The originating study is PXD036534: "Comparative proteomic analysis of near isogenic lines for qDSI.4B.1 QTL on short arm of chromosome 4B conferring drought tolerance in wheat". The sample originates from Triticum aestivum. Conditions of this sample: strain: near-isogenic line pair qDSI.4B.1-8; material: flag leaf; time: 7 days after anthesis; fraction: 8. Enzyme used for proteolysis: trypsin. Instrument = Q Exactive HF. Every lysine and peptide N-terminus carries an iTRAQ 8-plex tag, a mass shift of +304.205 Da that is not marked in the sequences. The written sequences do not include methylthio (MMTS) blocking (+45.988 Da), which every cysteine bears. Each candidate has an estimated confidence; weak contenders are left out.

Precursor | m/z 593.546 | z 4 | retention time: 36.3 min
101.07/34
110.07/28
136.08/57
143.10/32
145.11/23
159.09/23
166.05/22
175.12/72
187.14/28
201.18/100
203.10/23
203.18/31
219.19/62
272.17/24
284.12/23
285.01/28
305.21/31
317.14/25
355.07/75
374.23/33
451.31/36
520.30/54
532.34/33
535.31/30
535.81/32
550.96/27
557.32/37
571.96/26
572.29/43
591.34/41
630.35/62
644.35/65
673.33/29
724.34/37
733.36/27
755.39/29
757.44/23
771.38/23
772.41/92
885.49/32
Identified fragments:
175.12	y1+
673.33	y5+
630.35	y8++
733.36	y10++
520.30	b2+
591.34	b3+
101.07	Q immonium
136.08	Y immonium
305.21	tag ion
Sequence: SQAADEGCPGKSFYTR
P(correct): 0.90
Chemical formula: C87[13C]14H159N27[15N]2O32S2
Monoisotopic mass: 2370.1558 Da
Bond coverage: 6 of 15
Protein: chitinase (Cht4, A0A9R1EGF8)
Location: 84-99
Precursor neutral mass: 2370.155 Da